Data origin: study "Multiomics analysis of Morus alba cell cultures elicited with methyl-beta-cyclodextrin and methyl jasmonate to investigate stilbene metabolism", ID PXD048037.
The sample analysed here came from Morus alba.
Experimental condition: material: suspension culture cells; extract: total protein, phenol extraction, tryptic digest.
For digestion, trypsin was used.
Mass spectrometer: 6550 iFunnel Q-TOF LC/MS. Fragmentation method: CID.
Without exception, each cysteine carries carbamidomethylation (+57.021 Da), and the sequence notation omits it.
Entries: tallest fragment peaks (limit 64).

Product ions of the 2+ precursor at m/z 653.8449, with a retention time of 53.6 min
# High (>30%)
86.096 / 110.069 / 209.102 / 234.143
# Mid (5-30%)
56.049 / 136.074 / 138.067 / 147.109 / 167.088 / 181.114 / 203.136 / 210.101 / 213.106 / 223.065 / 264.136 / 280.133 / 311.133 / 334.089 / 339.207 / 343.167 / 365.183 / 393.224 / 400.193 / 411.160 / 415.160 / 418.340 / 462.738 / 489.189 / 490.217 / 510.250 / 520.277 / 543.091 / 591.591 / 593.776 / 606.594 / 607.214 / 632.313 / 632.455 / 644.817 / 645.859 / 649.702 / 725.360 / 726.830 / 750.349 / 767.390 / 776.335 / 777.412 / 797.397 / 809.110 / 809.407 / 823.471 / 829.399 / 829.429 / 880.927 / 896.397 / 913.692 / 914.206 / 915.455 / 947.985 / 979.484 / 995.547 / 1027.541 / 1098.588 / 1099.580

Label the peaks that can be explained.
y2 +SK at 234.143, y3 +M at 365.183, y7 at 767.390, y9 +LF at 1027.541, y10 +A at 1098.588, b2 +HA at 209.102, b4 +AL at 393.224, imm(L/I) at 86.096, imm(H) at 110.069

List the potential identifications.
* HAALFTSTIMSK: 99%